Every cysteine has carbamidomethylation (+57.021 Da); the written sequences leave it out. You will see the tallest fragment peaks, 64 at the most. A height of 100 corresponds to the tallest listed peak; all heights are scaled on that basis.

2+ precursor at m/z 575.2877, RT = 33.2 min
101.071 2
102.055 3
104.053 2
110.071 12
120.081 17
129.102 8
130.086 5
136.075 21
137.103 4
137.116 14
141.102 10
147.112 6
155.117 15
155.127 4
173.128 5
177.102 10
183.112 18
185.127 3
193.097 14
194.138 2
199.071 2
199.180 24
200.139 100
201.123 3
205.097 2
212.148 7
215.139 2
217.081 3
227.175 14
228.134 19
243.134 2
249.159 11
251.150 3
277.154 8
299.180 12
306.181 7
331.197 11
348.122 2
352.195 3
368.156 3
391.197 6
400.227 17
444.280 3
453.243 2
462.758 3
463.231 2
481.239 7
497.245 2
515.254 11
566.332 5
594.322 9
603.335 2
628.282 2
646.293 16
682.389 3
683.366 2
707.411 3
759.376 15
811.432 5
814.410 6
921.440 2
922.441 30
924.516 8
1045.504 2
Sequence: NIYLMDTSGK(+8) (very high, 99%)
Modifications: a heavy SILAC label on K10
Calculated mass: 1148.5627 Da
Error: -1.6 ppm
Bond coverage: 8 of 9
Taxon: Homo sapiens
Measured neutral mass: 1148.561 Da
Annotation: 104.053 [immonium M]; 136.075 [immonium Y]; 137.116 [y1-H2O]; 155.127 [y1]; 194.138 [y2-H2O]; 199.071 [int. DT-H2O]; 200.139 [a2]; 212.148 [y2]; 217.081 [int. DT]; 228.134 [b2]; 249.159 [int. IY-CO]; 277.154 [int. IY]; 299.180 [y3]; 348.122 [int. MDT]; 391.197 [b3]; 400.227 [y4]; 497.245 [y5-H2O]; 515.254 [y5]; 628.282 [y6-H2O]; 646.293 [y6]; 759.376 [y7]; 922.441 [y8]

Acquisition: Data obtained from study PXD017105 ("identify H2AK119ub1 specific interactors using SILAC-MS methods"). Organism(s): Homo sapiens. Experimental condition: strain: HEK293T; material: nuclear extract pull-down; extract: mononucleosome pull-down, in-gel digest; bait: H2AK119ub1 mononucleosome and unmodified H2A mononucleosome mixed. Enzymatic digestion was performed using trypsin. Mass spectrometer Q Exactive, fragmentation HCD.